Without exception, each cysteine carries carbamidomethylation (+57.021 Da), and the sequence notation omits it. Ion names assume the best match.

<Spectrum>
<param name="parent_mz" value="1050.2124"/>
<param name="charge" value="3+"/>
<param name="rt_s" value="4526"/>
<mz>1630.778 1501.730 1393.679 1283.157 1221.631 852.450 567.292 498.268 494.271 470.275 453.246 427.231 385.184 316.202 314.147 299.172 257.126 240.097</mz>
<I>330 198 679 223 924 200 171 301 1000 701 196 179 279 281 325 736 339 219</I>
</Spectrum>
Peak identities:
* 257.126 = int(QQ)
* 299.172 = b3
* 314.147 = int(GQQ)
* 385.184 = int(GQQA)
* 427.231 = b4
* 470.275 = a5
* 494.271 = y4
* 498.268 = b5
* 567.292 = b6-18
* 852.450 = b9
* 1221.631 = y11
* 1393.679 = y13
Putative IDs:
1. IGQQASPVAHTVRPVVDGDAVPTMLDATFR: 0.60
Neutral mass: 3147.615 Da

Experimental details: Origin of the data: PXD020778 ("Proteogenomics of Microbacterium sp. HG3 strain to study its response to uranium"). The sample was obtained from Microbacterium sp. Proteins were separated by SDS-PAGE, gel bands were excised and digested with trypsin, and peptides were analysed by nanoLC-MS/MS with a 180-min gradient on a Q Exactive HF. Conditions of this sample: strain: HG3. The protease here was trypsin. Instrument used: Q Exactive HF.